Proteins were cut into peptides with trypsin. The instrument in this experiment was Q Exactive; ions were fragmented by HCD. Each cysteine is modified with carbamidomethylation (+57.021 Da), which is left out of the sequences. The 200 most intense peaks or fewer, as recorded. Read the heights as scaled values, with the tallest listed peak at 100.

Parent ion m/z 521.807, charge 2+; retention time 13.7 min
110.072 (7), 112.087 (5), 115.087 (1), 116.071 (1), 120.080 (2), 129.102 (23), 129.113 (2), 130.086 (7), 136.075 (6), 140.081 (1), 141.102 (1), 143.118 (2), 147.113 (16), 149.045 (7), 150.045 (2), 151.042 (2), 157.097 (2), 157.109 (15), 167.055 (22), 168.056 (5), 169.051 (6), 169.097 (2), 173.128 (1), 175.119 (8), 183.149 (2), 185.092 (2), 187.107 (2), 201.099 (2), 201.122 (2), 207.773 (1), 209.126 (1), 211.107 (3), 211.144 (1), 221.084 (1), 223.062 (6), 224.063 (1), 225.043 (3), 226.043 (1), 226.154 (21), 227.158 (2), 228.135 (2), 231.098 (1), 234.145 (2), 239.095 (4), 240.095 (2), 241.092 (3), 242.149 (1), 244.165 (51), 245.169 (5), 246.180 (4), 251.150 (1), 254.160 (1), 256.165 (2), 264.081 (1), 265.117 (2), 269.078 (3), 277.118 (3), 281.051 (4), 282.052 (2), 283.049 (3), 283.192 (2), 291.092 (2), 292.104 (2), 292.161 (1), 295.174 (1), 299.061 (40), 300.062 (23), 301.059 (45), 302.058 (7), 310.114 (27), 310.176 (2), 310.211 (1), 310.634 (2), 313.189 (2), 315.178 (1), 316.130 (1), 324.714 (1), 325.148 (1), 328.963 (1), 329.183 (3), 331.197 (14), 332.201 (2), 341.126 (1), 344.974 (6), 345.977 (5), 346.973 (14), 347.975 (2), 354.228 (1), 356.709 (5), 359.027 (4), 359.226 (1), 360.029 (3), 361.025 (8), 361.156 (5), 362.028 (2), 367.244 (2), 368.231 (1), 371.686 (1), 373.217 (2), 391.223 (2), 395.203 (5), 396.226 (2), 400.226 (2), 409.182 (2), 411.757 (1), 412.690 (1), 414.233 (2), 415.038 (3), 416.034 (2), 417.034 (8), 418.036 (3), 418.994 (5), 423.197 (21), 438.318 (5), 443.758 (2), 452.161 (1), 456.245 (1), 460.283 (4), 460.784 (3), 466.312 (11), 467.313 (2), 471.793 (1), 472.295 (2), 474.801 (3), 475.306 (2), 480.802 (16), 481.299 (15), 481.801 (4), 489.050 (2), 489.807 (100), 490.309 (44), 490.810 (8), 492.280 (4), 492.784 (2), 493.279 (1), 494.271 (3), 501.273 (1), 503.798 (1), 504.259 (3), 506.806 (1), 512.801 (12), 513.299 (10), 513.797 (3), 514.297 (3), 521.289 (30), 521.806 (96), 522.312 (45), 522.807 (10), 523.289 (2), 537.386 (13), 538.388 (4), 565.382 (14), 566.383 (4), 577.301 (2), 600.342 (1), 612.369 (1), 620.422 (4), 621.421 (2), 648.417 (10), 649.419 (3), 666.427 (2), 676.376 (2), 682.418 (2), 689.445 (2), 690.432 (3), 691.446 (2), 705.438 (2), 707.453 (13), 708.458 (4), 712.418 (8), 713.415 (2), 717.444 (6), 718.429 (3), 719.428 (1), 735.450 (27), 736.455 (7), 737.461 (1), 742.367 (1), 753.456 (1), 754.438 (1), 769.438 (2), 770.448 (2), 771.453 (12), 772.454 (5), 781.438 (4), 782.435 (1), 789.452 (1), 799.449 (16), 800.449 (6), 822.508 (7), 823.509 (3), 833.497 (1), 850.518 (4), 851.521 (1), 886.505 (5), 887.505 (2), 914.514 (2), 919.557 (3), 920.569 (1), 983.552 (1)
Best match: RPLVVM[Oxidation]SPK
Confidence: 0.99
Chemical formula: C46H83N13O12S
Monoisotopic mass: 1041.6005 Da
Explained intensity: 51%
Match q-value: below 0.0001
Observed mass: 1041.599 Da
Residues whose order the peaks leave open: none
Labelled peaks:
489.807,prec-CH4SO++
521.806,prec++
244.165,y2
522.312,prec++ iso1
490.309,prec-CH4SO++ iso1
735.450,b7-CH4SO
129.102,y1-H2O
226.154,y2-H2O
147.113,y1
799.449,b7
565.382,b5
331.197,y3
537.386,a5
512.801,prec-H2O++
771.453,a7
466.312,b4
513.299,y5-CH4SO
648.417,b6-CH4SO
490.810,prec-CH4SO++ iso2
712.418,b6
822.508,y8-CH4SO
130.086,y1-NH3
736.455,b7-CH4SO iso1
800.449,b7 iso1
438.318,a4
245.169,y2 iso1
772.454,a7 iso1
356.709,b6++
886.505,y8
112.087,imm(R-NH3)
566.383,b5 iso1
781.438,b7-H2O
538.388,a5 iso1
649.419,b6-CH4SO iso1
823.509,y8-CH4SO iso1
887.505,y8 iso1
577.301,y5
414.233,y4-CH4SO
313.189,y3-H2O
367.244,b3
283.192,b5++
332.201,y3 iso1
400.226,b7++
467.313,b4 iso1
391.223,b7-H2O++
443.758,y8++
129.113,a1
713.415,b6 iso1
227.158,y2-H2O iso1
310.211,int PLV
789.452,y7
612.369,y6-CH4SO
411.757,y8-CH4SO++
737.461,b7-CH4SO iso2
254.160,b2
782.435,b7-H2O iso1